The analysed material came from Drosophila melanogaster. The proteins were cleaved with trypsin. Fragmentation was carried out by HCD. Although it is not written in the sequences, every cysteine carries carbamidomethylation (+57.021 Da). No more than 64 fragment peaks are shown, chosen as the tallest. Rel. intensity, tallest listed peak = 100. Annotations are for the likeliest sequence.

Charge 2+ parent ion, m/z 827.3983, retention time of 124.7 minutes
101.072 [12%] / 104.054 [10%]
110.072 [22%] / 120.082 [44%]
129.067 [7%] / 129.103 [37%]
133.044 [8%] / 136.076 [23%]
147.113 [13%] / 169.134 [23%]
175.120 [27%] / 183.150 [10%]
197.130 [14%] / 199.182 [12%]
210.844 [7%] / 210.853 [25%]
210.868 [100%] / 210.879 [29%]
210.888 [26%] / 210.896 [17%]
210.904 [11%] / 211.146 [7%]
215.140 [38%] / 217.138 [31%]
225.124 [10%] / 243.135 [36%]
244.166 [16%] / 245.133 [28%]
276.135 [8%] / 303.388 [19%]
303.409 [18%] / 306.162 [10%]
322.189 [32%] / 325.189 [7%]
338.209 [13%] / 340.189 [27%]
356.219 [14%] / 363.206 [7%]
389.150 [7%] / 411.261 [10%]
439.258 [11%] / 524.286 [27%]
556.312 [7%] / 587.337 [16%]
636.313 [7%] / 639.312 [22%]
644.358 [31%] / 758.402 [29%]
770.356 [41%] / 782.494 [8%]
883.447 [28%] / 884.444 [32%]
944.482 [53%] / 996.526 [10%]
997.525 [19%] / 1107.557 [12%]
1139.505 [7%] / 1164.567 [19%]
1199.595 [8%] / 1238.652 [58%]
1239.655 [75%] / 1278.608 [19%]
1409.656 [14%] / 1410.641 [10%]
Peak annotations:
944.482 y8
644.358 y6
217.138 a2
758.402 y7
245.133 b2
175.120 y1
136.076 immonium Y
1278.608 y11
1164.567 y10
587.337 y5
1409.656 y12
1107.557 y9
104.054 immonium M
306.162 y2
ID: LMMNGYWNGPALMR 0.90
Monoisotopic mass: 1652.7626 Da; Error: +11.8 ppm; Share of listed intensity explained: 23%; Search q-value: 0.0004; Source protein: Sulfide:quinone oxidoreductase, mitochondrial (Sqor, Q9VZF6); Precursor neutral mass: 1652.782 Da